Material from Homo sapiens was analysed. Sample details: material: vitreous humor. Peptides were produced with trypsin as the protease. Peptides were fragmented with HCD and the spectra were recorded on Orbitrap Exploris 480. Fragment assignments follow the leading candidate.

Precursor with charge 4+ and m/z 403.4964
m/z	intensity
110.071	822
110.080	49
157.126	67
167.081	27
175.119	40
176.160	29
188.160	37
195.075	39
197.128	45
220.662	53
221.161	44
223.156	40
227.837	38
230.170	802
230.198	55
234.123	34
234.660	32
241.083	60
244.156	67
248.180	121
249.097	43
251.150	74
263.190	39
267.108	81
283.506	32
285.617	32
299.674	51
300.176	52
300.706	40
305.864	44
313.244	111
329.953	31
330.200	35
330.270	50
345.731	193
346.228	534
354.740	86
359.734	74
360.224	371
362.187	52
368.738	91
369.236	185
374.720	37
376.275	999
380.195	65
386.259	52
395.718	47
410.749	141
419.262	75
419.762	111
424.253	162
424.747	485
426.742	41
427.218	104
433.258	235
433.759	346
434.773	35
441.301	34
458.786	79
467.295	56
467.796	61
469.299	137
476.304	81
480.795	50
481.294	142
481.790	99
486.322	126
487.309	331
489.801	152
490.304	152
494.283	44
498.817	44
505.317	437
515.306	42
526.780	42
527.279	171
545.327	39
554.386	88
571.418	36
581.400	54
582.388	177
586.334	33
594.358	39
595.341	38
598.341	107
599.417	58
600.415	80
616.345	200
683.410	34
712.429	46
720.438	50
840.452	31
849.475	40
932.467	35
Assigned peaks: 110.071: imm(H), 223.156: int LH-CO, 230.170: intact tag, 234.660: b2-H2O 2+, 244.156: y2-H2O 2+, 249.097: int HE-H2O, 251.150: int LH, 267.108: int HE, 359.734: b4-H2O 2+, 360.224: b4-NH3 2+, 368.738: b4 2+, 376.275: y1, 380.195: int LHE, 424.253: b5-H2O 2+, 424.747: b5-NH3 2+, 433.258: b5 2+, 469.299: b2-NH3, 480.795: b6-H2O 2+, 481.294: b6-NH3 2+, 486.322: b2, 487.309: y2-H2O, 489.801: b6 2+, 490.304: b6 2+ M+1, 505.317: y2, 545.327: b7-NH3 2+, 571.418: a3, 581.400: b3-H2O, 582.388: b3-NH3, 599.417: b3, 616.345: y3-NH3
Call: QK(+229.16)LHELQEK(+229.16)
Estimated confidence: very strong
Formula: C66[13C]8H125N17[15N]2O20
Theoretical neutral mass: 1609.9557 Da
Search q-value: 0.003
Protein match: Apolipoprotein A-I (APOA1, P02647)
Position in protein: 156-164
Protein's organism: Homo sapiens
Observed mass: 1609.956 Da